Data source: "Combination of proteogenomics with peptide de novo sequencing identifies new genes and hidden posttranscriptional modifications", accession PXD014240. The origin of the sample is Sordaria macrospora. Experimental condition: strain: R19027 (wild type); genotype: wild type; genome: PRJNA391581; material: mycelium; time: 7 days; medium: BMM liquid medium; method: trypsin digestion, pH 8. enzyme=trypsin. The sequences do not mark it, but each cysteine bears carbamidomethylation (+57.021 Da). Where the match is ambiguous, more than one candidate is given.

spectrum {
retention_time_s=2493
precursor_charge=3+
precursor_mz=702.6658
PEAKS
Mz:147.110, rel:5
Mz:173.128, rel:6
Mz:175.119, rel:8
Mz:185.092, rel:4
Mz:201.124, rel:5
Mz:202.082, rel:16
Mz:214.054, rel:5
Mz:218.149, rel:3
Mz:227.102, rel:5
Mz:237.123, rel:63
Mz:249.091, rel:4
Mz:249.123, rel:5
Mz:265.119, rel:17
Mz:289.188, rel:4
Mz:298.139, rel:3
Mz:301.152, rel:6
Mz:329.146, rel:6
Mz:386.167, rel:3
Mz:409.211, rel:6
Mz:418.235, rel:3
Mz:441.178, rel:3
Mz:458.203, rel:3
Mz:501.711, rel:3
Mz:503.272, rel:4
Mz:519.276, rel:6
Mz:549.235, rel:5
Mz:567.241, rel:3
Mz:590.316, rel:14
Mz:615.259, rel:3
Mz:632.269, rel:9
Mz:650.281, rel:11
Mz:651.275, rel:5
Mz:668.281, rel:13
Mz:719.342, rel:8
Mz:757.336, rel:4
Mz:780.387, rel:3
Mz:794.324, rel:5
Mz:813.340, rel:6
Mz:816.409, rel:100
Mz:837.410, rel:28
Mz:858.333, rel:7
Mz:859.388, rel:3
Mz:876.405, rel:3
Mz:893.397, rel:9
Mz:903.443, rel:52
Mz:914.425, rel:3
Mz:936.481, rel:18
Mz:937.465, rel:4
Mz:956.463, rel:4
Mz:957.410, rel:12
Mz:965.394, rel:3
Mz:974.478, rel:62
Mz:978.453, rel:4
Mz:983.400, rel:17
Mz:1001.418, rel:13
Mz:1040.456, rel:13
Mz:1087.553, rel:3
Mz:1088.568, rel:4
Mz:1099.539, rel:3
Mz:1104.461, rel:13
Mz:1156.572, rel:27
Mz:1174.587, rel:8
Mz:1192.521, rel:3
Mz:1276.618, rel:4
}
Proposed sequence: TYSGSTAYTSIASPEATEAAK
Probability: 0.98
PTMs: none
Chemical formula: C90H140N22O36
Calculated mass: 2104.9801 Da
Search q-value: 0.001
Source protein: Protein kinase C-like (SMACR_04666, A0A8S8ZTD4)
Protein's organism: Sordaria macrospora
Peptide ends: one end was not made by the enzyme
Order not shown by the fragments: T1-Y2, S3-A7, Y8-T9, P14-E15, A20-K21
Ions assigned: 218.149 y2; 289.188 y3; 418.235 y4; 519.276 y5; 590.316 y6; 816.409 y8; 903.443 y9; 974.478 y10; 1087.553 y11; 1174.587 y12; 265.119 b2; 668.281 b7; 201.124 y2-NH3; 956.463 y10-H2O; 1156.572 y12-H2O; 650.281 b7-H2O; 813.340 b8-H2O; 1001.418 b10-H2O; 237.123 a2; 185.092 int SP; 227.102 int PE; 298.139 int PEA